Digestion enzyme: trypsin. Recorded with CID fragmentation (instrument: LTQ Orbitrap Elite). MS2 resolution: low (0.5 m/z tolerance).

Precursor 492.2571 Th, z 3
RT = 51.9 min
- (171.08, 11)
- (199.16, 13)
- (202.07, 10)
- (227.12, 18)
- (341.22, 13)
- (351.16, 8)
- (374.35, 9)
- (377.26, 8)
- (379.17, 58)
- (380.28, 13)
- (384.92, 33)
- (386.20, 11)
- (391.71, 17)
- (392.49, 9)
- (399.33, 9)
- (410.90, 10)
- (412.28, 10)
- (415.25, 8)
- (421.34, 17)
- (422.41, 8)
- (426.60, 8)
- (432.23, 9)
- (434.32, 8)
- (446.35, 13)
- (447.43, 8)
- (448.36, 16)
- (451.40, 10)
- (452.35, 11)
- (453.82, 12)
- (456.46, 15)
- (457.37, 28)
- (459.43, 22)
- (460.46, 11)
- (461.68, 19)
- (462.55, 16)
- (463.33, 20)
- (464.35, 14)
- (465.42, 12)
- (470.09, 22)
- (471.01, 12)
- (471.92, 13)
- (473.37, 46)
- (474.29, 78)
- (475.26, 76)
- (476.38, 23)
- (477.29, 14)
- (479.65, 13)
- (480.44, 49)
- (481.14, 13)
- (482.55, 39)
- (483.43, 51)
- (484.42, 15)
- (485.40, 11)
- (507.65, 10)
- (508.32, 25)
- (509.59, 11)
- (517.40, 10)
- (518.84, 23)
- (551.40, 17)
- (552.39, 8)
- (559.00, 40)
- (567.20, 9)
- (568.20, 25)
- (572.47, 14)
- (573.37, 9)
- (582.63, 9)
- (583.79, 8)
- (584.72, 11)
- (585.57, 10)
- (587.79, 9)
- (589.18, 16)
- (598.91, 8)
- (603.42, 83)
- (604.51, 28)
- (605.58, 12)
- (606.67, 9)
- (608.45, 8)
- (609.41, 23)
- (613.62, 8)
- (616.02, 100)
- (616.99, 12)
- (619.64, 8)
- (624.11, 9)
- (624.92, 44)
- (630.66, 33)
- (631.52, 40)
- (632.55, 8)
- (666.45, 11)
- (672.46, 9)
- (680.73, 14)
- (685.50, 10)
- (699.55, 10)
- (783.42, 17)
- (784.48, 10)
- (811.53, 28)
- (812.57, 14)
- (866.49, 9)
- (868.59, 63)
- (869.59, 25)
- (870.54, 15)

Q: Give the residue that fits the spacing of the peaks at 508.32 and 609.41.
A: The gap is 101.09, which matches threonine (T), residue mass 101.05.

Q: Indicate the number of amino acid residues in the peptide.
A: The peptide is 13 residues long.

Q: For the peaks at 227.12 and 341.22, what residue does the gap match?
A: With a residue mass of 114.04, asparagine (N) matches the gap of 114.10.

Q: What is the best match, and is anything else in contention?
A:
1. LLNPLGEETSVM(ox)R: fairly high, 95%

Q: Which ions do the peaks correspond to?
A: {"624.92": "y11++", "508.32": "y4", "609.41": "y5", "227.12": "b2", "421.34": "y3 or b4-NH3", "551.40": "b5", "341.22": "b3", "199.16": "a2", "866.49": "b8", "608.45": "b6", "552.39": "b5 M+1"}

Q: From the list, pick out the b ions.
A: b2, b3, b5, b6 and b8.